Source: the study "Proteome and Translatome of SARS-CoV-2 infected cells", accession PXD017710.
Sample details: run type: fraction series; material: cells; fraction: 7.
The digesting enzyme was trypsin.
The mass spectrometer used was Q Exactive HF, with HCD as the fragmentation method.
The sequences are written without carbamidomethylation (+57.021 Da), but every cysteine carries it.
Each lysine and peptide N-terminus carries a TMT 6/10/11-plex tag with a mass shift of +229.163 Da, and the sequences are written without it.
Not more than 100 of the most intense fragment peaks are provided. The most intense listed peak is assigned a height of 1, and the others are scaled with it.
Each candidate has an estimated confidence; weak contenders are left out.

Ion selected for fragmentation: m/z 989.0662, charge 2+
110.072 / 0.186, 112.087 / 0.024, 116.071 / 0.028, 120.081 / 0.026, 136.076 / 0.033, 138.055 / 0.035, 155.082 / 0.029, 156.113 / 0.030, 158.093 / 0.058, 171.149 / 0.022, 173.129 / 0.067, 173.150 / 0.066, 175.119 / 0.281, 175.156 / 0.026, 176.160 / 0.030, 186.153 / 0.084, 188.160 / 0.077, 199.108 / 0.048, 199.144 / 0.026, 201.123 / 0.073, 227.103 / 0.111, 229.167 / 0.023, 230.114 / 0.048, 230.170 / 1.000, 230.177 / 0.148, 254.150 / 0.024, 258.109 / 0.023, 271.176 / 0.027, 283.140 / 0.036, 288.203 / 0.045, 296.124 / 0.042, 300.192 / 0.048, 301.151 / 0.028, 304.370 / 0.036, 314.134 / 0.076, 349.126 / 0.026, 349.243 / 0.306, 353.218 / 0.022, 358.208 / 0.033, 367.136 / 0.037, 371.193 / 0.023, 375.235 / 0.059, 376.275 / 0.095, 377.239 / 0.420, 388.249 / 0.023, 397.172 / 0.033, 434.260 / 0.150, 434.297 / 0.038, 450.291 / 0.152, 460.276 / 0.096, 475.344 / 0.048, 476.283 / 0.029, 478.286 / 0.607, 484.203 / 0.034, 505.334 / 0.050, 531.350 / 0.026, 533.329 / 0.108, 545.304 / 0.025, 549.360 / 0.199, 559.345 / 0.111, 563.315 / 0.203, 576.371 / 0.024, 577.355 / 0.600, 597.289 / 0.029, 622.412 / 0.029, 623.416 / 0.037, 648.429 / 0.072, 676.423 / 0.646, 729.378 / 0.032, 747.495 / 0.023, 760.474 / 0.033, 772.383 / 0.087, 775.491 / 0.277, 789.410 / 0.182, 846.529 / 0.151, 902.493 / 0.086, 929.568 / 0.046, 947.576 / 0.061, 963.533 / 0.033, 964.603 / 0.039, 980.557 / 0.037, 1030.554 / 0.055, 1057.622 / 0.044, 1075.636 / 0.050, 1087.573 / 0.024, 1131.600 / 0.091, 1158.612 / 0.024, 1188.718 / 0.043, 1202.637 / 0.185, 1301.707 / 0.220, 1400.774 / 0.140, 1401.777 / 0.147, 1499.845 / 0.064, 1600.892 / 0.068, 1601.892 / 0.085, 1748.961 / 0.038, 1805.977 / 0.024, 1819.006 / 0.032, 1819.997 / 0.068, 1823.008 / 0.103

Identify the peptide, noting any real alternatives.
FTVVVATQLPESTSLR - 99%

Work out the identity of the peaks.
175.119 y1 | 288.203 y2 | 375.235 y3 | 476.283 y4 | 563.315 y5 | 789.410 y7 | 902.493 y8 | 1030.554 y9 | 1131.600 y10 | 1202.637 y11 | 1301.707 y12 | 1400.774 y13 | 1499.845 y14 | 1600.892 y15 | 377.239 b1 | 478.286 b2 | 577.355 b3 | 676.423 b4 | 775.491 b5 | 846.529 b6 | 947.576 b7 | 1075.636 b8 | 1188.718 b9 | 158.093 y1-NH3 | 271.176 y2-NH3 | 358.208 y3-NH3 | 545.304 y5-H2O | 772.383 y7-NH3 | 460.276 b2-H2O | 559.345 b3-H2O | 929.568 b7-H2O | 1057.622 b8-H2O | 349.243 a1 | 450.291 a2 | 549.360 a3 | 648.429 a4 | 747.495 a5 | 980.557 precursor-NH3^2 | 171.149 VV-CO internal | 173.129 TV-CO internal | 199.108 PE-CO internal | 199.144 VV internal | 201.123 TV internal | 227.103 PE internal | 230.114 TQ internal | 283.140 ATQ-H2O internal | 296.124 PES-H2O internal | 300.192 TVV internal | 301.151 ATQ internal | 314.134 PES internal | 112.087 immonium R-NH3 | 120.081 immonium F | 230.170 tag ion | 1401.777 y13+i | 1601.892 y15+i

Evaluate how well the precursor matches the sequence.
Against the calculated m/z of 989.0645, the error is +1.7 ppm.

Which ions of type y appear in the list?
y1, y2, y3, y4, y5, y7, y8, y9, y10, y11, y12, y13, y14 and y15.